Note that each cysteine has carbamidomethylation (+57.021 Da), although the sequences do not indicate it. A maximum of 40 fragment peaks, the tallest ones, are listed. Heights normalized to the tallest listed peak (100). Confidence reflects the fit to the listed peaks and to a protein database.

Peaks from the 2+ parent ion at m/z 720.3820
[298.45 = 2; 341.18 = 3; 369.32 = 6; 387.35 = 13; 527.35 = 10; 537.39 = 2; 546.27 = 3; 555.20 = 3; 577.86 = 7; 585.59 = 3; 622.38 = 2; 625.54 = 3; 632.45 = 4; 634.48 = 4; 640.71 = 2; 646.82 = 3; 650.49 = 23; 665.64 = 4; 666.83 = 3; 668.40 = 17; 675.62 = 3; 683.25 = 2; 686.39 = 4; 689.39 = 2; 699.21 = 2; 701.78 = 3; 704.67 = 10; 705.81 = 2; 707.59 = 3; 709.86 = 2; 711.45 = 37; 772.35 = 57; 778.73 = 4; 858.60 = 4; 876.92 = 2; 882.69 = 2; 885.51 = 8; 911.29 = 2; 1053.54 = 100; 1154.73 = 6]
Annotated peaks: [(369.32, "b4-H2O"), (387.35, "b4"), (527.35, "a6 or y10++"), (537.39, "b6-H2O"), (546.27, "y5"), (555.20, "b6"), (577.86, "y11++"), (634.48, "y12++"), (650.49, "b7-H2O"), (668.40, "b7"), (711.45, "parent-H2O++"), (772.35, "y7"), (885.51, "y8"), (1053.54, "y10"), (1154.73, "y11")]
Proposed sequence: ATLTPALPETFHAA
P(correct): 0.99
Not ruled out: none
PTMs: none
Chemical formula: C66H102N16O20
Precursor error: +2.6 ppm
Matched intensity: 79%
Backbone bonds with an ion: 6 of 13
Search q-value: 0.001
Precursor neutral mass: 1438.749 Da
Termini: one end was not made by the enzyme
Order not shown by the fragments: A1-T2, P5-A6, P8-E9, T10-A14

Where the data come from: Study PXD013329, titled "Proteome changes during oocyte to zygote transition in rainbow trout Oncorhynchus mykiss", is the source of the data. Material from Oncorhynchus mykiss was analysed. Recorded for this sample: material: egg; extract: 1% SDS lysate, in-gel trypsin digest. Proteolytic enzyme: trypsin. Which instrument and fragmentation? LTQ Orbitrap Elite and CID. Fragment m/z values are accurate only to about 0.5.